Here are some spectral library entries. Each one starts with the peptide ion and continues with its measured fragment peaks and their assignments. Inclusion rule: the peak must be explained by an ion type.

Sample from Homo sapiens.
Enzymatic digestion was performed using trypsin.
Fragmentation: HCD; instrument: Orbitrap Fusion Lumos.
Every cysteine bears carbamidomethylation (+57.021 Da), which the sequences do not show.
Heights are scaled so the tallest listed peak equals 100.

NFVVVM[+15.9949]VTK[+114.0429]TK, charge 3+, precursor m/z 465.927
129.102 (7.0) [y1-H2O]
147.113 (15.2) [y1]
171.149 (38.9) [VV-CO internal]
199.144 (47.4) [VV internal]
234.123 (100.0) [a2]
247.110 (23.7) [VM[+15.9949] internal]
248.160 (17.5) [y2]
262.118 (27.1) [b2]
346.178 (20.7) [VVM[+15.9949] internal]
361.188 (36.3) [b3]
436.767 (17.5) [y7-CH4SO++]
445.247 (12.0) [VVVM[+15.9949] internal]
460.258 (25.7) [b4]
468.762 (18.2) [y7++]
490.296 (33.1) [y3]
559.324 (22.2) [b5]
591.347 (78.7) [y4]
690.417 (77.4) [y5]
773.454 (24.9) [y6-CH4SO]
837.456 (46.1) [y6]
872.520 (19.7) [y7-CH4SO]
936.525 (39.6) [y7]
Probability correct: 99%

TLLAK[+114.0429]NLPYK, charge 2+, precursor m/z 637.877
147.112 (17.3) [y1]
187.144 (100.0) [a2]
215.139 (72.5) [b2]
407.229 (63.8) [y3]
520.315 (20.3) [y4]
530.812 (47.0) [y8++]
634.357 (23.2) [y5]
876.504 (36.9) [y6]
947.536 (79.5) [y7]
1060.613 (71.9) [y8]
Probability correct: 99%

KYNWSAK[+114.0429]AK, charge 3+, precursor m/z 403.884
129.102 (94.0) [y1-H2O]
130.086 (10.2) [y1-NH3]
136.075 (27.9) [Y immonium]
147.113 (28.0) [y1]
159.091 (58.1) [W immonium]
200.139 (12.0) [y2-H2O]
218.150 (54.7) [y2]
361.188 (16.6) [y8+++]
389.182 (24.1) [b3-NH3]
406.210 (15.3) [b3]
460.289 (71.4) [y3]
531.326 (100.0) [y4]
575.259 (11.6) [b4-NH3]
592.296 (11.0) [b4]
618.360 (43.4) [y5]
Probability correct: 99%